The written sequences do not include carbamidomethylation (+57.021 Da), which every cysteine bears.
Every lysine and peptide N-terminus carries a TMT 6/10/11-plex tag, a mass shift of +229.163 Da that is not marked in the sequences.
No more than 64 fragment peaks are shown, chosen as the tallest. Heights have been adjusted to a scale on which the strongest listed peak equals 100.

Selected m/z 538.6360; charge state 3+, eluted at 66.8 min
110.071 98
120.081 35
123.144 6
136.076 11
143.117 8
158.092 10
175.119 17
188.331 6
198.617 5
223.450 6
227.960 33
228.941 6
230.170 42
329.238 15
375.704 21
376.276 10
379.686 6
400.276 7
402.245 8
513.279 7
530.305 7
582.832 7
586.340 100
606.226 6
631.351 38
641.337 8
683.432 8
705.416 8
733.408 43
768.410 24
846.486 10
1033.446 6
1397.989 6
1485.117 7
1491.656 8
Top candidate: VAADFLHTQLNR
Conf.: very high, 99%
Molecular formula: C69[13C]4H117N20[15N]O20; Error: -1.6 ppm; Backbone bonds with an ion: 9 of 11; Taxon: Drosophila melanogaster; Stretches of unproven order: A3-D4, L10-N11
Peak assignments:
  110.071 immonium H
  120.081 immonium F
  158.092 y1-NH3
  175.119 y1
  230.170 intact tag
  329.238 b1
  375.704 y6-H2O++
  400.276 b2
  402.245 y3
  513.279 y4-NH3
  530.305 y4
  586.340 b4
  631.351 y5
  705.416 a5
  733.408 b5
  768.410 y6
  846.486 b6

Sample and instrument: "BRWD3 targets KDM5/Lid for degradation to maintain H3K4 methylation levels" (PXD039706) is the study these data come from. The specimen is from Drosophila melanogaster. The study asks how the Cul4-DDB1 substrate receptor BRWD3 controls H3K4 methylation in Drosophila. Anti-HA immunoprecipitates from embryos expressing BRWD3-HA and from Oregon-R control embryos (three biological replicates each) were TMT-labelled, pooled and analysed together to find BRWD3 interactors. The sample: material: embryos; time: 18-24 h after egg laying; extract: anti-HA immunoprecipitation; mixed conditions: BRWD3-HA IP and Oregon-R control IP, 3 replicates each. Digested with trypsin. The instrument in this experiment was Orbitrap Fusion; ions were fragmented by HCD.